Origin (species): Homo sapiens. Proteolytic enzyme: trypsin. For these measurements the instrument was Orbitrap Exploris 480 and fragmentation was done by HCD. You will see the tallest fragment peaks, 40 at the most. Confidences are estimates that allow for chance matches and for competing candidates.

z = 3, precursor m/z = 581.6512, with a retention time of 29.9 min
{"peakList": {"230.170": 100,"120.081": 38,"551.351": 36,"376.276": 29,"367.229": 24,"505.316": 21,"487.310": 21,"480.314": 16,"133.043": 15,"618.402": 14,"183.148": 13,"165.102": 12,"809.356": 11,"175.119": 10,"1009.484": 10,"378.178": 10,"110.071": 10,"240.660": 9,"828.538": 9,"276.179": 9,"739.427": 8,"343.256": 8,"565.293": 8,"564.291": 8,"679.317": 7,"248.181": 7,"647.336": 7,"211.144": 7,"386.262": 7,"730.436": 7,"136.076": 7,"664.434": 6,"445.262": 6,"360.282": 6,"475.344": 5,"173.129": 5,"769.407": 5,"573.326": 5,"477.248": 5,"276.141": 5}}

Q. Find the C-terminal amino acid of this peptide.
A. Arginine, R.

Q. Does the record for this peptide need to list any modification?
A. Yes, it carries a TMT 6/10/11-plex tag on the N-terminus.

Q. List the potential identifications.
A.
#1 (+229.16)-HLAIASLEDQNFR | confident, 99%

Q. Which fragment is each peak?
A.
175.119 y1
564.291 y4
679.317 y5
367.229 b1
480.314 b2
240.660 b2 2+
551.351 b3
276.179 b3 2+
664.434 b4
110.071 H immonium
120.081 F immonium
230.170 intact tag

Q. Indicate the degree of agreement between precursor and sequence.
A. The calculated m/z is 581.6511, so the error is +0.2 ppm.

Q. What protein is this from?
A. Leucine-rich repeat and immunoglobulin-like domain-containing nogo receptor-interacting protein 3 (LINGO3, P0C6S8), residues 207 to 219.